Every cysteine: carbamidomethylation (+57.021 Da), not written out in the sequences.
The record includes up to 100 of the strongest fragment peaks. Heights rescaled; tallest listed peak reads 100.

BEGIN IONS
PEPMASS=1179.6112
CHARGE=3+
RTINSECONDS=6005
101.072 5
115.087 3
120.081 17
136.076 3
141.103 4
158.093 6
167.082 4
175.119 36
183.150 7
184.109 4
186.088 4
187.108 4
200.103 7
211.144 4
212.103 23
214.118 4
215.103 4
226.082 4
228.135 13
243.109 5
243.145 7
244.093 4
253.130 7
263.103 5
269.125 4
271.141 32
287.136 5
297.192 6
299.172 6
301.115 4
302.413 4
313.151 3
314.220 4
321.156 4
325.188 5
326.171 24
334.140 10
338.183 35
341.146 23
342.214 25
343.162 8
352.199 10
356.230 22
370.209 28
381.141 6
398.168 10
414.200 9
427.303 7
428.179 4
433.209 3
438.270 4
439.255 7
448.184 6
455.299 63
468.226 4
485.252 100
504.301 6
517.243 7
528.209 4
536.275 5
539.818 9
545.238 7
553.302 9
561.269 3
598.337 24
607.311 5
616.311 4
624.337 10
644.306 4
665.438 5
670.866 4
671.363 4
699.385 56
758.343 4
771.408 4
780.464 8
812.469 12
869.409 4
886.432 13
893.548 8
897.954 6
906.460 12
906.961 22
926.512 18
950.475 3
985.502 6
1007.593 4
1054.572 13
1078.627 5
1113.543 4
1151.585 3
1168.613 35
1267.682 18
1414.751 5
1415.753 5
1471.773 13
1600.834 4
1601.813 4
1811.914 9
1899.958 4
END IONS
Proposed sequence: LK[GG]VPLDLNAFDVQASPNEGFVNQNITIFYR, probability 99%
Modifications: a diglycine remnant of ubiquitin on K2; Error: +0.5 ppm; Matched intensity: 82%; Bond coverage: 22 of 29; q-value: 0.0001; Source protein: Hyaluronidase-2 (HYAL2, Q12891); Residues: 51-80; Observed mass: 3535.812 Da
Annotated peaks:
  101.072 Q immonium
  120.081 F immonium
  136.076 Y immonium
  158.093 y1-NH3
  175.119 y1
  183.150 int PL-CO
  184.109 int PN-CO
  186.088 int NA
  187.108 int DV-CO
  200.103 int QA
  211.144 int PL
  212.103 int PN
  214.118 int VN
  215.103 int DV
  226.082 int NE-H2O
  228.135 int LN
  243.109 int NQ
  244.093 int NE
  263.103 int FD
  269.125 int QAS-H2O
  287.136 int QAS
  299.172 int LNA
  301.115 int NEG
  314.220 int K[GG]V-CO
  321.156 y2-NH3
  326.171 int PLD
  334.140 int AFD
  338.183 y2
  341.146 int PNE
  342.214 int K[GG]V
  343.162 int DLN
  356.230 b2
  398.168 int PNEG
  414.200 int DLNA
  427.303 a3
  428.179 int SPNE
  433.209 int AFDV
  438.270 b3-NH3
  439.255 int PLDL
  448.184 int NAFD
  455.299 b3
  468.226 y3-NH3
  485.252 y3
  504.301 b8++
  539.818 b9++
  545.238 int PNEGF
  553.302 int PLDLN
  598.337 y4
  624.337 int PLDLNA
  644.306 int PNEGFV
  665.438 b5
  670.866 b11++
  671.363 b11++ isotope
  699.385 y5
  780.464 b6
  812.469 y6
  893.548 b7
  897.954 y15-NH3++
  906.460 y15++
  906.961 y15++ isotope
  926.512 y7
  985.502 y17++
  1007.593 b8
  1054.572 y8
  1078.627 b9
  1151.585 y9-NH3
  1168.613 y9
  1267.682 y10
  1414.751 y11
  1415.753 y11 isotope
  1471.773 y12
  1811.914 y15

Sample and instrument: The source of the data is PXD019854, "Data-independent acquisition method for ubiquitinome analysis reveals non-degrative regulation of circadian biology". Sample species: Homo sapiens. Proteolytic enzyme: trypsin. For these measurements the instrument was Q Exactive and fragmentation was done by HCD.